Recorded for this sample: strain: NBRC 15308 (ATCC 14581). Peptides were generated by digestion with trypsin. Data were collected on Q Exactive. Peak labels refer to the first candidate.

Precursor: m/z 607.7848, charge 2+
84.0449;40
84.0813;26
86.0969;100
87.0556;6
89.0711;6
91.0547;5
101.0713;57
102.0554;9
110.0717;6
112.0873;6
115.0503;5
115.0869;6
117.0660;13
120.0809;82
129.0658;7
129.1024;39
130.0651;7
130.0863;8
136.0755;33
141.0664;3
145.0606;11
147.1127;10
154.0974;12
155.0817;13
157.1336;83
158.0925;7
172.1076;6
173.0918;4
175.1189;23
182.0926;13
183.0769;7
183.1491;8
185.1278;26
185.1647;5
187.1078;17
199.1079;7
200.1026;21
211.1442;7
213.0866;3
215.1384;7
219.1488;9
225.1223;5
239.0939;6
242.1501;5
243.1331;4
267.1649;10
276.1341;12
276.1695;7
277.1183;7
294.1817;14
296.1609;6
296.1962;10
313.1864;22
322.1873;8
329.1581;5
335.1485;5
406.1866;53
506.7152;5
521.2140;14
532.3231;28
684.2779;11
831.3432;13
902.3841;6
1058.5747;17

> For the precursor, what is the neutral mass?
1213.555 Da, where the mass equals 2 times (m/z − 1.00728).

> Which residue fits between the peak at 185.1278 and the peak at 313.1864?
A gap of 128.0586 fits glutamine (Q), residue mass 128.0586.

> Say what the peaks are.
84.0449: immonium Q-NH3, 86.0969: immonium L/I, 101.0713: immonium Q, 112.0873: immonium R-NH3, 120.0809: immonium F, 129.0658: int. AG, 136.0755: immonium Y, 157.1336: a2, 158.0925: y1-NH3, 172.1076: int. QA-CO, 175.1189: y1, 185.1278: b2, 200.1026: int. QA, 242.1501: int. IQ, 296.1609: b3-NH3, 313.1864: b3, 335.1485: y3, 406.1866: y4, 506.7152: y9-H2O(2+), 521.2140: y5, 684.2779: y6, 831.3432: y7, 902.3841: y8

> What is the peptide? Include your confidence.
AIQAFYDAGCR (prob. 0.99)

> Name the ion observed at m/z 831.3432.
m/z 831.3432, ion y7, the last 7 residues (FYDAGCR), charge 1+.

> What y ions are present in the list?
y1, y3, y4, y5, y6, y7 and y8.

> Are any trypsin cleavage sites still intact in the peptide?
Zero missed sites.

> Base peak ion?
For m/z 86.0969, the assignment is immonium L/I: the immonium ion of leucine or isoleucine.